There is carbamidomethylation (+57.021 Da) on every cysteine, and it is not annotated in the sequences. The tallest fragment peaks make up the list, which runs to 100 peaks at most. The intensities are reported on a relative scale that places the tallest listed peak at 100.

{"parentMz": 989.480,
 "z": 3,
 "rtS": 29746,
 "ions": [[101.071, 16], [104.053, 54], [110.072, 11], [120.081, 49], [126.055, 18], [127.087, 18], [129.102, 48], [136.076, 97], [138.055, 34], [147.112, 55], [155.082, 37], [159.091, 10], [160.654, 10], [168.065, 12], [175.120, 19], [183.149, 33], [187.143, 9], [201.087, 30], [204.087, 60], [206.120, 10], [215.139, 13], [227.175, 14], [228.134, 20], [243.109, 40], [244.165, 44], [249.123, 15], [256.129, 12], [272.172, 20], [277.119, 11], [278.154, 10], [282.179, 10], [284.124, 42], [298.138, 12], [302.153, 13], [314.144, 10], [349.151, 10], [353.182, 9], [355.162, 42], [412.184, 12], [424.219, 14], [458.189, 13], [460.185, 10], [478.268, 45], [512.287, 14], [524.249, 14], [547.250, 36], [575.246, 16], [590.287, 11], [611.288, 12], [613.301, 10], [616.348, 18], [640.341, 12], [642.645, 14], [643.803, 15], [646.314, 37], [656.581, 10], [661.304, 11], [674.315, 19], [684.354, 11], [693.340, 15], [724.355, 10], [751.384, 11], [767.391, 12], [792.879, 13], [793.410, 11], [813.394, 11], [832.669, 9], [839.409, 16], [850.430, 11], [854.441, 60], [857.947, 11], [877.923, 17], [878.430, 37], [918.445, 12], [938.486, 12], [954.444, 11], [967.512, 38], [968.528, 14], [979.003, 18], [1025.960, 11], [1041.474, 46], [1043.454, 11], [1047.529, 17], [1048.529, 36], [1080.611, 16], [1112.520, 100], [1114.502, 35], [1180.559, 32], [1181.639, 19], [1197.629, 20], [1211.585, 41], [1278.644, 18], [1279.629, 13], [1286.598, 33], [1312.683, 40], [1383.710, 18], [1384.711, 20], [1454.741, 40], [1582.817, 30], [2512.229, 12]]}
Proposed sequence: EFADSISKGLMVYANQVASDMMVSLMK selected as M+1
Probability correct: 90%
Could also be: none close
Mods: none
Molecular formula: C128H209N31O41S4
Monoisotopic mass: 2964.4105 Da
Intensity explained: 34%
Bonds covered: 13 of 26
Protein match: A-kinase anchor protein 4 (AKAP4, Q5JQC9)
Protein positions: 324-350
Precursor neutral mass: 2965.418 Da (M+1 peak)
Fragment annotation: Q immonium = 101.071, M immonium = 104.053, F immonium = 120.081, y1-H2O = 129.102, Y immonium = 136.076, y1 = 147.112, a2 = 249.123, b2 = 277.119, y2 = 278.154, internal GLM = 302.153, internal ANQ = 314.144, internal YAN = 349.151, y4 = 478.268, b11++ = 590.287, y7 = 839.409, a8 = 850.430, b16++ = 877.923, b8 = 878.430, b17-H2O++ = 918.445, y8 = 954.444, y9 = 1041.474, b10 = 1048.529, y10 = 1112.520, y11 = 1211.585, b12 = 1278.644

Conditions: Species: Homo sapiens. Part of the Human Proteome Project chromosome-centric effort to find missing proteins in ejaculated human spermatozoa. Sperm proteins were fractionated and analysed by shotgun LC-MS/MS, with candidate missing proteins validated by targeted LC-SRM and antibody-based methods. The sample: material: ejaculated spermatozoa. The peptides result from digestion with trypsin. Frag. method: HCD.